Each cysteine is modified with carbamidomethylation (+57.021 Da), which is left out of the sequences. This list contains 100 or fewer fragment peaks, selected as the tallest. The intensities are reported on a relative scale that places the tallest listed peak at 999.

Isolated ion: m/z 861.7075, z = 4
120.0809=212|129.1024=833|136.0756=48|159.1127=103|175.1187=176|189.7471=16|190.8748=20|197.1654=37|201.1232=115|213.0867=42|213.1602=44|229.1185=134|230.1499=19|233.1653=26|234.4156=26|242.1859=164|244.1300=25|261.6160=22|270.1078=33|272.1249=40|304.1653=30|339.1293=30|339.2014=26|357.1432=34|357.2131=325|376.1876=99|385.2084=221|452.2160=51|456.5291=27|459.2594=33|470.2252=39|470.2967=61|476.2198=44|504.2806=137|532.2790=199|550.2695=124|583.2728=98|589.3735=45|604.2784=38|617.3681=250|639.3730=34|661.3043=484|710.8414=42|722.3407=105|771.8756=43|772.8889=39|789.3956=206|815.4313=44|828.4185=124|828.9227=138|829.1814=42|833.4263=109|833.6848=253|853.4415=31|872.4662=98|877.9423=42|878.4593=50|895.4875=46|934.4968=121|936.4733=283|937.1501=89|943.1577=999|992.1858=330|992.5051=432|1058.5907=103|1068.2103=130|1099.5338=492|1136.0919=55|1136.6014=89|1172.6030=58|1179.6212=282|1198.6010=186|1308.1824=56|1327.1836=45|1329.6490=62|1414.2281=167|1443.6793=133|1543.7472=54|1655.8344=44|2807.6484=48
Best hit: IKDLFPDGSISSSTKLVLVNMVYFKGQWDR
Certainty: firm
PTMs: none
Calculated mass: 3442.7959 Da
Mass error: +1.4 ppm
Intensity explained: 67%
Bond coverage: 22 of 29
Protein's organism: Homo sapiens
Precursor neutral mass: 3442.801 Da
Fragment matches: 943.16 y25+++; 1099.53 y8; 661.30 y5; 992.19 y26+++; 357.21 b3; 936.47 y7; 1179.62 y20++; 617.37 b5; 120.08 imm. F; 789.40 y6; 1198.60 y9; 175.12 y1; 1414.23 y25++; 242.19 b2; 828.92 y13++ isotope; 504.28 internal KDLF; 229.12 internal DL; 1443.68 y11; 1068.21 y28+++; 550.27 y8++; 828.42 y13++; 934.50 y15++; 201.12 internal SI; 722.34 y11++; 376.19 internal DLF; 872.47 y23+++; 1136.60 y19++ isotope; 1329.65 y10; 470.30 b4; 1308.18 y23++; 1136.09 y19++; 136.08 imm. Y; 589.37 a5; 476.22 y3; 213.16 internal LV; 1655.83 y13; 771.88 y12++; 213.09 internal PD; 877.94 y14++; 470.23 internal PDGSI; 604.28 y4; 270.11 internal PDG; 853.44 y22+++; 339.20 b3-H2O; 244.13 internal KD; 230.15 internal TK

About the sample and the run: The sample was prepared from Homo sapiens. Protein digestion was performed with trypsin. Fragmentation type: HCD.